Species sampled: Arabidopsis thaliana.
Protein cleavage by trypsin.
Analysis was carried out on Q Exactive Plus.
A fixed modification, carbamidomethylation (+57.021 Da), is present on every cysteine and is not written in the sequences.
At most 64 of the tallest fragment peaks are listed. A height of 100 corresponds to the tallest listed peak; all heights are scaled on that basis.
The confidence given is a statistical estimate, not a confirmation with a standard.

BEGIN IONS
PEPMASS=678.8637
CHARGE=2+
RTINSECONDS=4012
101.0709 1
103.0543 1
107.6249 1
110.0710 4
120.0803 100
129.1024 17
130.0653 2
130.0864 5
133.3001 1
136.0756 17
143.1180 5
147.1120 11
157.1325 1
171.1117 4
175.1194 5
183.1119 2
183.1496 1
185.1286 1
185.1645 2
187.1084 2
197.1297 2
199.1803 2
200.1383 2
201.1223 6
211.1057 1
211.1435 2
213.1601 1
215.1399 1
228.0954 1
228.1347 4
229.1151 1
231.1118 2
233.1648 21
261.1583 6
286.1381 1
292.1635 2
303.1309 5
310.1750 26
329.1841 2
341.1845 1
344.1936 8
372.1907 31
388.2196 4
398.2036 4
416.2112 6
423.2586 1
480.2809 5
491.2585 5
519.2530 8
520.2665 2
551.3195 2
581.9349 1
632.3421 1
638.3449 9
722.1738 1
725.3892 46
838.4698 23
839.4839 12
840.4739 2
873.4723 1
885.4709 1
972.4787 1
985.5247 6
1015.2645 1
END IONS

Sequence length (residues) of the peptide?
Number of residues: 12.

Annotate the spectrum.
147.1120 (y1) | 310.1750 (y2) | 423.2586 (y3) | 480.2809 (y4) | 551.3195 (y5) | 638.3449 (y6) | 725.3892 (y7) | 838.4698 (y8) | 985.5247 (y9) | 372.1907 (b3) | 519.2530 (b4) | 632.3421 (b5) | 129.1024 (y1-18) | 130.0864 (y1-17) | 292.1635 (y2-18) | 231.1118 (a2) | 344.1936 (a3) | 143.1180 (internal GI-28) | 171.1117 (internal GI) | 183.1119 (internal IS-18) | 201.1223 (internal IS) | 233.1648 (internal FL-28) | 261.1583 (internal FL) | 303.1309 (internal SSAG) | 101.0709 (imm Q) | 120.0803 (imm F) | 136.0756 (imm Y)

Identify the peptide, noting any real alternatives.
(-17.03)-QFLFISSAGIYK, probability 0.99

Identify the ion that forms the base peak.
For m/z 120.0803, the assignment is imm F: the immonium ion of phenylalanine.

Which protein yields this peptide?
Chloroplast stem-loop binding protein of 41 kDa a, chloroplastic (CSP41A, Q9LYA9), residues 186 to 197 (not unique: other genes encoding it, 4).

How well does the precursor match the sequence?
Calculated m/z: 678.8635; error: +0.2 ppm.

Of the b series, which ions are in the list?
b3, b4 and b5.